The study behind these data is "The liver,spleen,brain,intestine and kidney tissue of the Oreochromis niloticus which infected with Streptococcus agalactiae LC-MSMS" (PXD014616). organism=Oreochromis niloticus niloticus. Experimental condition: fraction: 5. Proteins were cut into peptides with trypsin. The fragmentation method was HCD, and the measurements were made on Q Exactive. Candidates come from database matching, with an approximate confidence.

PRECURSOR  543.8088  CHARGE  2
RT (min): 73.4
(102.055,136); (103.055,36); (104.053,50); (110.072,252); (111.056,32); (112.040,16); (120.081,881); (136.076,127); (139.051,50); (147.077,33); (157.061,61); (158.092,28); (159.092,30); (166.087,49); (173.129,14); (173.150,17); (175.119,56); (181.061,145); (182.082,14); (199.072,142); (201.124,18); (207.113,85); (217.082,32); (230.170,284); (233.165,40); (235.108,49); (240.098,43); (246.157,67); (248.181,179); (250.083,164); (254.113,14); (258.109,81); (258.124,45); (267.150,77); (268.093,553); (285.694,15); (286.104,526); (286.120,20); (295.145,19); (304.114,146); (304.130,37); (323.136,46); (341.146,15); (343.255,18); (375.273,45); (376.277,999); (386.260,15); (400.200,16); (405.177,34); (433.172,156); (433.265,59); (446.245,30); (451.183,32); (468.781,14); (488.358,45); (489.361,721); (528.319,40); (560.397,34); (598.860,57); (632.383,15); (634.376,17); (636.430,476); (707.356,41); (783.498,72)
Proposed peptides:
* [Acetyl]-SSSFFLK[TMT6plex], probability 0.90
PTMs: acetylation on the N-terminus and a TMT 6/10/11-plex tag on K7
Molecular formula: C49[13C]4H80N9[15N]O14
Calculated mass: 1085.5960 Da
Precursor mass error: +6.5 ppm
Measured neutral mass: 1085.603 Da
Residues whose order the peaks leave open: S1-S2
Labelled peaks:
(102.055,136) [a1]; (103.055,36) [unassigned]; (104.053,50) [unassigned]; (110.072,252) [unassigned]; (111.056,32) [unassigned]; (112.040,16) [unassigned]; (120.081,881) [F immonium]; (136.076,127) [unassigned]; (139.051,50) [unassigned]; (147.077,33) [unassigned]; (157.061,61) [unassigned]; (158.092,28) [unassigned]; (159.092,30) [unassigned]; (166.087,49) [unassigned]; (173.129,14) [unassigned]; (173.150,17) [unassigned]; (175.119,56) [unassigned]; (181.061,145) [unassigned]; (182.082,14) [unassigned]; (199.072,142) [b2-H2O]; (201.124,18) [unassigned]; (207.113,85) [int SF-CO]; (217.082,32) [b2]; (230.170,284) [whole tag]; (233.165,40) [unassigned]; (235.108,49) [int SF]; (240.098,43) [unassigned]; (246.157,67) [unassigned]; (248.181,179) [unassigned]; (250.083,164) [unassigned]; (254.113,14) [unassigned]; (258.109,81) [unassigned]; (258.124,45) [unassigned]; (267.150,77) [int FF-CO]; (268.093,553) [unassigned]; (285.694,15) [unassigned]; (286.104,526) [b3-H2O]; (286.120,20) [unassigned]; (295.145,19) [int FF]; (304.114,146) [b3]; (304.130,37) [unassigned]; (323.136,46) [unassigned]; (341.146,15) [unassigned]; (343.255,18) [unassigned]; (375.273,45) [unassigned]; (376.277,999) [y1]; (386.260,15) [unassigned]; (400.200,16) [unassigned]; (405.177,34) [unassigned]; (433.172,156) [b4-H2O]; (433.265,59) [unassigned]; (446.245,30) [unassigned]; (451.183,32) [b4]; (468.781,14) [unassigned]; (488.358,45) [unassigned]; (489.361,721) [y2]; (528.319,40) [unassigned]; (560.397,34) [unassigned]; (598.860,57) [unassigned]; (632.383,15) [unassigned]; (634.376,17) [unassigned]; (636.430,476) [y3]; (707.356,41) [unassigned]; (783.498,72) [y4]